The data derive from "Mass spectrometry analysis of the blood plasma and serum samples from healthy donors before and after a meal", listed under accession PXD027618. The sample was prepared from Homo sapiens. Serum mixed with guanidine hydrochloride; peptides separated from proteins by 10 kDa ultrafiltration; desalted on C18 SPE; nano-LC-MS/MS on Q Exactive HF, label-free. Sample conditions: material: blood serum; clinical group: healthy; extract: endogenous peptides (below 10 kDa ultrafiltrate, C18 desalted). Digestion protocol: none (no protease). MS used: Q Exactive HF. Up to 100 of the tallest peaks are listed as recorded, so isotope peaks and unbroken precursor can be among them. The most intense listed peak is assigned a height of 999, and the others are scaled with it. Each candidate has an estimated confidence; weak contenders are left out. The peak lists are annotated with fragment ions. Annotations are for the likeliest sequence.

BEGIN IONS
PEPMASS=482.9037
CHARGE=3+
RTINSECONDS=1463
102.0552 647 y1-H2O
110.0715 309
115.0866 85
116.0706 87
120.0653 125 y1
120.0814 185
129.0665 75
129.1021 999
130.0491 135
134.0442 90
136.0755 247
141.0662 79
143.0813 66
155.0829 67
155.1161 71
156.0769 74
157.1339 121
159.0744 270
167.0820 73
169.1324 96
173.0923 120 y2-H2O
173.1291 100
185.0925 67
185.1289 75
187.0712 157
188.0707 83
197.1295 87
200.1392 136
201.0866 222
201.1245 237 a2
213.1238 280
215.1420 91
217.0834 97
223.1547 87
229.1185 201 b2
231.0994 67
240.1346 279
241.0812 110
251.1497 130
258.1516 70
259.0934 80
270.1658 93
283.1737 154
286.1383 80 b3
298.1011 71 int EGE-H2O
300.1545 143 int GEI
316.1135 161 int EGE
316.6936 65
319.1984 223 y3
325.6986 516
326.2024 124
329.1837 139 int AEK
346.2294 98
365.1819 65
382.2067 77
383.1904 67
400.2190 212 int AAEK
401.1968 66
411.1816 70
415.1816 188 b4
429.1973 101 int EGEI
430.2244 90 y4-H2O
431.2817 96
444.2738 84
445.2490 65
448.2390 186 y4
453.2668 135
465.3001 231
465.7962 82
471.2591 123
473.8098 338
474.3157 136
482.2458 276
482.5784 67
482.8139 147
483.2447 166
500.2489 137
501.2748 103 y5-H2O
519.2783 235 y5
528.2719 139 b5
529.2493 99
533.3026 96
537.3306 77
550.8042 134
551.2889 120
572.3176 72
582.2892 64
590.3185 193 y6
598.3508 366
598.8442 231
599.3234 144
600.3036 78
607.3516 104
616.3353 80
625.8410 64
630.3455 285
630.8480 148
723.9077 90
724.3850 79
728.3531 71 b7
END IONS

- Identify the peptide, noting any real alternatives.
  - VEGEIAEEAAEKAT, confident, 99%

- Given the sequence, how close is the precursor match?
  A theoretical m/z of 482.9035 puts the error at +0.5 ppm.